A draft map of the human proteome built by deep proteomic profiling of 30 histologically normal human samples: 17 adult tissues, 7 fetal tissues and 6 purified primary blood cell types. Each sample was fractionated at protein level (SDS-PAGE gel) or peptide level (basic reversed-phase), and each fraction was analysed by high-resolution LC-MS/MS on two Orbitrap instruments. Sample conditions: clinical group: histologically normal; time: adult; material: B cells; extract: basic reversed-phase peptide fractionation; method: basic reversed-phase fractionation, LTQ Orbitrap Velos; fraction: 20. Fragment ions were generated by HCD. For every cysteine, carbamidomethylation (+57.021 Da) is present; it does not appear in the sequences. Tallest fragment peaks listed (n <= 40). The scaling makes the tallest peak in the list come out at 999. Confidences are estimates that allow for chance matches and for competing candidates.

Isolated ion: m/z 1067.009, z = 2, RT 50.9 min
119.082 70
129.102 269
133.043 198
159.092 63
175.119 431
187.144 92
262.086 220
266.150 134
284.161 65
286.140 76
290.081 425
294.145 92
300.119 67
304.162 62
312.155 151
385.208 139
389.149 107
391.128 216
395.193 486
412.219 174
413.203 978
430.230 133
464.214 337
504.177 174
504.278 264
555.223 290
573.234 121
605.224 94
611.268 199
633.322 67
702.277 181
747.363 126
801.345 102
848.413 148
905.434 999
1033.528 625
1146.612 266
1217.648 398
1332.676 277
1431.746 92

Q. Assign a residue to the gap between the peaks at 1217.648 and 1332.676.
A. For a gap of 115.028, the match is aspartate (D), with residue mass 115.027.

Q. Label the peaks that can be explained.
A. 175.119 y1 | 304.162 y2 | 504.278 y4 | 633.322 y5 | 747.363 y6 | 848.413 y7 | 905.434 y8 | 1033.528 y9 | 1146.612 y10 | 1217.648 y11 | 1332.676 y12 | 1431.746 y13 | 312.155 b3 | 413.203 b4 | 573.234 b5 | 702.277 b6 | 801.345 b7 | 294.145 b3-18 | 395.193 b4-18 | 555.223 b5-18 | 284.161 a3 | 385.208 a4 | 262.086 internal TC | 286.140 internal VDA | 290.081 internal CE | 389.149 internal CEV | 391.128 internal TCE | 504.177 internal CEVD | 133.043 immonium C(cam)

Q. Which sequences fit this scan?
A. (pyro)-QSLTCEVDALKGTNESLER (prob. 99%)

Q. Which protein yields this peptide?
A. Vimentin (VIM, P08670), residues 324 to 342.

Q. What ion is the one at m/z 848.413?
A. m/z 848.413 is due to y7, that is, the last 7 residues (TNESLER), charge 1+.

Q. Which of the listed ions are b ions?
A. b3, b4, b5, b6 and b7.